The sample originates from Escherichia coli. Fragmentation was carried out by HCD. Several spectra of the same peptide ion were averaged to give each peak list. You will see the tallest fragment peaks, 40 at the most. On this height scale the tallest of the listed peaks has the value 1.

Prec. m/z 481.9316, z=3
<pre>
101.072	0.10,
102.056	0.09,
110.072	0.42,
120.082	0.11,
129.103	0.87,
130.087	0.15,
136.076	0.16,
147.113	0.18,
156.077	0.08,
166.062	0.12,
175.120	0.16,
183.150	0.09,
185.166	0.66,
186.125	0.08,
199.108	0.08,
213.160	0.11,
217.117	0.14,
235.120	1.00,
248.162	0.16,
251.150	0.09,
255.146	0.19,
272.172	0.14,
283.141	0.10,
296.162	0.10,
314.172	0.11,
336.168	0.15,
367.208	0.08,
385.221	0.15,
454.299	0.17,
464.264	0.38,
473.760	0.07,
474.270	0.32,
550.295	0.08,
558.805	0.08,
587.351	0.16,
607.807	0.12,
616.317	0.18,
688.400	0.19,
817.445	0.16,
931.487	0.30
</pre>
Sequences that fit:
1. VIDGKNETITTPR | 99%
Modified residues: none
Formula: C61H106N18O22
Monoisotopic mass: 1442.7729 Da
Share of listed intensity explained: 37%
Cleavages seen: 9 of 12
Protein match: Flagellar brake protein YcgR (ycgR, P76010)
Taxon: Escherichia coli
Order not fixed by the main ion series: V1-I2, G4-K5
Annotation: y1 175.120, y2 272.172, y4 474.270, y5 587.351, y6 688.400, y7 817.445, y8 931.487, y10++ 558.805, y11++ 616.317, b2 213.160, y2-NH3 255.146, y10-NH3++ 550.295, y11-NH3++ 607.807, a2 185.166, immonium E 102.056